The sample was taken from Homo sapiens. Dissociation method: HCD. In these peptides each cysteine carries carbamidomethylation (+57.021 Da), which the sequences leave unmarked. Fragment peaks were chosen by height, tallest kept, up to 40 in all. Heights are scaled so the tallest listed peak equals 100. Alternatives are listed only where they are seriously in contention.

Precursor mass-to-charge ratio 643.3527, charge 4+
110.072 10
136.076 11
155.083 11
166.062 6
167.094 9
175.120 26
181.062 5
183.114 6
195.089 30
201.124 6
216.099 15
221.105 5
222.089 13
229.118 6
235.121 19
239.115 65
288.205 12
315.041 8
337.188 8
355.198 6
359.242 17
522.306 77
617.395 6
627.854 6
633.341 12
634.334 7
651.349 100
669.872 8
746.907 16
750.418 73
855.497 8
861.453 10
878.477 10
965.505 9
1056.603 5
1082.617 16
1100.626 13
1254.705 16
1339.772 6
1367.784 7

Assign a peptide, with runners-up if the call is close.
THPHLLRPGEVTPGLSQVEYALR
Confidence: secure
Other contenders: none found

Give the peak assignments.
175.120 = y1 | 288.205 = y2 | 359.242 = y3 | 522.306 = y4 | 651.349 = y5 | 750.418 = y6 | 878.477 = y7 | 965.505 = y8 | 239.115 = b2 | 855.497 = b7 | 669.872 = b12++ | 746.907 = b14++ | 633.341 = y5-H2O | 861.453 = y7-NH3 | 221.105 = b2-H2O | 155.083 = internal PG | 183.114 = internal VT-H2O | 201.124 = internal VT | 216.099 = internal SQ | 229.118 = internal EV | 235.121 = internal HP | 355.198 = internal VTPG | 617.395 = internal PHLLR | 110.072 = imm. H | 136.076 = imm. Y

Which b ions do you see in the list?
b2, b7, b12 and b14.

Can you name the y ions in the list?
y1, y2, y3, y4, y5, y6, y7 and y8.

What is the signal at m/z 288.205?
It is y2 at m/z 288.205: the last 2 residues (LR), charge 1+.